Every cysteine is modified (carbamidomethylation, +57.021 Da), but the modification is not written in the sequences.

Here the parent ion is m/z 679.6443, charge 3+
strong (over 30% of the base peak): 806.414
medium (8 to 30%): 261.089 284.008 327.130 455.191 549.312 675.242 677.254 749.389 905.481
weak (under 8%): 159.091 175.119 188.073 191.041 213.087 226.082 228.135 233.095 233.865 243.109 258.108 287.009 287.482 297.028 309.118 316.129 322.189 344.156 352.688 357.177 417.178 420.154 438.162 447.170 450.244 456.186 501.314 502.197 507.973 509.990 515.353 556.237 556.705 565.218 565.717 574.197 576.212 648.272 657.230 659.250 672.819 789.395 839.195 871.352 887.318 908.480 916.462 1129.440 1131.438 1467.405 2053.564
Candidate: MEWETPDNQVGAEVQFR at M+1 [high, 90%]
Modified residues: none | Chemical formula: C88H130N24O30S | Bond coverage: 11 of 16 | Organism: Homo sapiens
Peak labels: 159.091 is imm. W; 175.119 is y1+; 213.087 is PD internal; 228.135 is QV internal; 233.095 is a2+; 243.109 is NQ internal; 258.108 is GAE internal; 261.089 is b2+; 316.129 is EW internal; 322.189 is y2+; 327.130 is PDN internal; 357.177 is EVQ internal; 417.178 is WET internal; 447.170 is b3+; 450.244 is y3+; 455.191 is PDNQ internal; 549.312 is y4+; 576.212 is b4+; 659.250 is b5-H2O+; 677.254 is b5+; 749.389 is y6+; 789.395 is y7-NH3+; 806.414 is y7+; 905.481 is y8+; 1131.438 is b9+

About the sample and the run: Material from Homo sapiens was analysed. The proteins underwent trypsin digestion. Tandem mass spectra were obtained by HCD.